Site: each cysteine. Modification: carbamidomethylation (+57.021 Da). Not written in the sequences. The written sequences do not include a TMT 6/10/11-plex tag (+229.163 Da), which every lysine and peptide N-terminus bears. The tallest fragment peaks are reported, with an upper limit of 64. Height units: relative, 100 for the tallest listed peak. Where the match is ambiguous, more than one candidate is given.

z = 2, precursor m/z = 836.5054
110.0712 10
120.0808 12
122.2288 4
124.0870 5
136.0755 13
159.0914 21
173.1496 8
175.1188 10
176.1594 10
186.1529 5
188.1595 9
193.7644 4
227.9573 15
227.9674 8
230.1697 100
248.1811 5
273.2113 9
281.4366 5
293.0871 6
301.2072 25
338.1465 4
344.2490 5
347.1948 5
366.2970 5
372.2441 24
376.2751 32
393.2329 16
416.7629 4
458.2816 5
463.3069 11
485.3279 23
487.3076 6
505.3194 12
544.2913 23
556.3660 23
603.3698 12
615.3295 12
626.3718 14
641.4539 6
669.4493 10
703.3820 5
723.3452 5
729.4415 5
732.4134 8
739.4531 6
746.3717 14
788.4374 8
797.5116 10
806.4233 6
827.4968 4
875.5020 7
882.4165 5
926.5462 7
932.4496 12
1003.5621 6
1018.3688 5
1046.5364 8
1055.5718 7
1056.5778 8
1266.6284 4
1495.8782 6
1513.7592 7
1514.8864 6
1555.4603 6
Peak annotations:
376.2751,y1+
505.3194,y2+
875.5020,y5+
1003.5621,y6+
301.2072,b1+
372.2441,b2+
485.3279,b3+
556.3660,b4+
669.4493,b5+
797.5116,b6+
926.5462,b7+
487.3076,y2-H2O+
273.2113,a1+
344.2490,a2+
641.4539,a5+
827.4968,prec-H2O++
230.1697,tag ion
Likeliest peptide: AALALQEQLEK, 99%
Mass error: -0.6 ppm | Bond coverage: 9 of 10 | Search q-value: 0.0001 | Organism: Drosophila melanogaster | Neutral mass: 1670.996 Da

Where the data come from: Sample: Drosophila melanogaster. For digestion, trypsin was used. The spectra come from Orbitrap Fusion, and fragmentation was by HCD.